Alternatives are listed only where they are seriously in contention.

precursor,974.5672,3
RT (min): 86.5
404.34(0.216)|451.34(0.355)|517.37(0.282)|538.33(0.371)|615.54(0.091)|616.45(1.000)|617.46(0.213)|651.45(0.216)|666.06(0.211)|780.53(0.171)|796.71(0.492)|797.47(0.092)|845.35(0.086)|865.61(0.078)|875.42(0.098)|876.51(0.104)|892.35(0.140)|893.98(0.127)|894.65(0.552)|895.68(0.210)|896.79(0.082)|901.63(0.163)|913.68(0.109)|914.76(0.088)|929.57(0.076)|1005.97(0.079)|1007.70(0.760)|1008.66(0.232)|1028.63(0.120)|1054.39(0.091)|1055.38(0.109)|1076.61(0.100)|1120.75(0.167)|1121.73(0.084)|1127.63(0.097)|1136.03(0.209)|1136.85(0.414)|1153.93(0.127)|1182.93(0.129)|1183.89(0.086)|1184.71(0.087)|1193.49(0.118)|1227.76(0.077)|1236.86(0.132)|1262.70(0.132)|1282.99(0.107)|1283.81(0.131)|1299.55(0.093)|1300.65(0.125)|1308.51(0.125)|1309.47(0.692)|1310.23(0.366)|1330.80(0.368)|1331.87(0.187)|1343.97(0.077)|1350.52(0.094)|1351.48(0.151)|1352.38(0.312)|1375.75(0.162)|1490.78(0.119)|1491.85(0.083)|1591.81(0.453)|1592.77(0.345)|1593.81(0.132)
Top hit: [+304.2054]-VLVPSLDSM[+15.9949]LDTPLIINELSK[+304.2054], 90%
Modifications: an iTRAQ 8-plex tag on the N-terminus, oxidation on M9 and an iTRAQ 8-plex tag on K21
Molecular formula: C117[13C]14H225N29[15N]2O40S
Precursor error: +4.8 ppm
Bond coverage: 16 of 20
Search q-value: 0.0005
Peaks accounted for: y1 451.34, y2 538.33, y3 651.45, y4 780.53, y5 894.65, y6 1007.70, y7 1120.75, y9 1330.80, y9++ 666.06, y18++ 1153.93, b1 404.34, b2 517.37, b3 616.45, b6 913.68, b7 1028.63, b9 1262.70, b10 1375.75, b11 1490.78, b12 1591.81, b12++ 796.71, b14++ 901.63, b18++ 1136.03, y5-H2O 876.51, b3 iso1 617.46, y5 iso1 895.68, y6 iso1 1008.66, y7 iso1 1121.73, y9 iso1 1331.87, b11 iso1 1491.85, b12 iso1 1592.77

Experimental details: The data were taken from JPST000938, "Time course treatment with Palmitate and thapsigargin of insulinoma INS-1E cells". The biological material was derived from Rattus rattus. Sample details: material: INS-1E insulinoma cells; strain: INS-1E. Proteolysis: trypsin. Fragment spectra were generated by CID and measured on LTQ Orbitrap Velos. Low-resolution MS/MS; allow 0.5 m/z on fragment masses.